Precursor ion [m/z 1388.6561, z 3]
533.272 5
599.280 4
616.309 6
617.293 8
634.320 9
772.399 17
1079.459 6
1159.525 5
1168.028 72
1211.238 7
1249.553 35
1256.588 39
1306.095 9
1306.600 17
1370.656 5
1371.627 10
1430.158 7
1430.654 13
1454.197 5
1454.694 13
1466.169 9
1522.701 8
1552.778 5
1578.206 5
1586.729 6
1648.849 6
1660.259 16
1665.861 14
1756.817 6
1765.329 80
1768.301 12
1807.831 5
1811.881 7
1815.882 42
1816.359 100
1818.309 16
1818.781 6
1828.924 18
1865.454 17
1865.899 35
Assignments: 772.399 y6, 1159.525 y10, 1256.588 y11 +P, 1371.627 y12 +D, 1586.729 y14 +SK, 1168.028 y21^2, 1249.553 y22^2 +Y, 1306.095 y23^2 +L, 1430.158 y25^2 +TF, 1522.701 y27^2 +NA, 1660.259 y29^2 +FQ, 1765.329 y31^2 +PI, 533.272 b5, 634.320 b6 +T, 1552.778 b14, 1665.861 b15 +L, 1828.924 b16 +Y, 1454.197 b26^2, 1578.206 y28-NH3^2, 1756.817 y31-NH3^2, 616.309 b6-H2O, 617.293 b6-NH3, 1648.849 b15-NH3, 1811.881 b16-NH3, 1306.600 y23^2 M+1, 1430.654 y25^2 M+1, 1454.694 b26^2 M+1
Best match: YGNVVTPIFQNATFLYPNYTEGSSKDPNTGDSFIYSR picked at isotope +1
ID confidence: 0.90
Modifications: none
Molecular formula: C189H272N46O61
Matched intensity: 62%
Order taken from the database: Y1-V5, P7-I8, F9-Q10, N11-A12, T13-F14, P17-S23, S24-K25, N28-D31, S32-R37

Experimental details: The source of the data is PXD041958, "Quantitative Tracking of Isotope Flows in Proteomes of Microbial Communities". The sample: organism: acid mine drainage microbial community; material: biofilm; time: time point 0; setting: laboratory bioreactor, 40 °C, aerobic. The digesting enzyme was trypsin. Acquisition details: instrument LTQ Orbitrap Velos, fragmentation CID.